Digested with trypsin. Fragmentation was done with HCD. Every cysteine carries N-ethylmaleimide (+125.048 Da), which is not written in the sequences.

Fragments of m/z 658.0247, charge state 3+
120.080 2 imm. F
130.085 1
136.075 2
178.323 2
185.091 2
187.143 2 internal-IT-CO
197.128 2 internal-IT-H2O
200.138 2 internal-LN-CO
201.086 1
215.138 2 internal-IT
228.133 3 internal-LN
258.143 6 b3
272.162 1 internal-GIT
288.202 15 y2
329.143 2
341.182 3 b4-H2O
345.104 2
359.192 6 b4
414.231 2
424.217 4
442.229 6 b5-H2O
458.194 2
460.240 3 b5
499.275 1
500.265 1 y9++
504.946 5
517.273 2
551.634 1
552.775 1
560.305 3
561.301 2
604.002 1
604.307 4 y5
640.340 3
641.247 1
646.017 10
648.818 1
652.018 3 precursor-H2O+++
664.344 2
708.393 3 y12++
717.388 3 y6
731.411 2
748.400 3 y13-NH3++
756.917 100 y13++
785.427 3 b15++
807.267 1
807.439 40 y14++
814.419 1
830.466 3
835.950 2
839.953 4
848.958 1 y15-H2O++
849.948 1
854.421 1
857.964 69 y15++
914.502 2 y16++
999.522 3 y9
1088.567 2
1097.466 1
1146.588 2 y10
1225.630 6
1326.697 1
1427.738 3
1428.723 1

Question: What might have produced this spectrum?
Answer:
- SGITTPLRFPGQLNSDLR, probability 99%

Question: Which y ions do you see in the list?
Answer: y2, y5, y6, y9, y10, y12, y13, y14, y15 and y16.